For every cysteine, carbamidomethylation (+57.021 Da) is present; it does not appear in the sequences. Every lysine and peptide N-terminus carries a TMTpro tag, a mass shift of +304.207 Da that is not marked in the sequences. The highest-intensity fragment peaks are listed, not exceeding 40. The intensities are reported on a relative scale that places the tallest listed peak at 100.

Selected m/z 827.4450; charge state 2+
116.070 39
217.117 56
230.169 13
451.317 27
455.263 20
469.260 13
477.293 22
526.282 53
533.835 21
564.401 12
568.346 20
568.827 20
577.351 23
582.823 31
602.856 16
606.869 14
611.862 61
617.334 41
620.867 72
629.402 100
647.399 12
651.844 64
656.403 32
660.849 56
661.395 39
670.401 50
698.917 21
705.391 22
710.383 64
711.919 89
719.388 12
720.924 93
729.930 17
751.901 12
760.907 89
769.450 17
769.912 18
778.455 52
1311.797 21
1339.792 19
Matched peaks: y1 = 116.070; y2 = 217.117; b6^2 = 526.282; b7^2 = 582.823; b10^2 = 719.388; b11^2 = 769.912; b3-H3PO4 = 629.402; b6-H3PO4^2 = 477.293; b7-H3PO4^2 = 533.835; b8-H3PO4^2 = 577.351; b8-H2O^2 = 617.334; b9-H3PO4^2 = 620.867; b9-H2O^2 = 660.849; b10-H3PO4 = 1339.792; b10-H3PO4^2 = 670.401; b10-H2O^2 = 710.383; b11-H3PO4^2 = 720.924; b11-H2O^2 = 760.907; parent-H3PO4^2 = 778.455
Proposed sequence: RVS(ph)PLNLSSVTP (95%)
Modified residues: phosphorylation on S3
Chemical formula: C63[13C]7H122N17[15N]2O24P
Intensity explained: 62%
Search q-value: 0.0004
Residues the ladder does not order: R1-N6, S8-V10

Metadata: Sample details: fraction: 6. The protein sample was treated with trypsin for digestion. MS/MS fragmentation: HCD.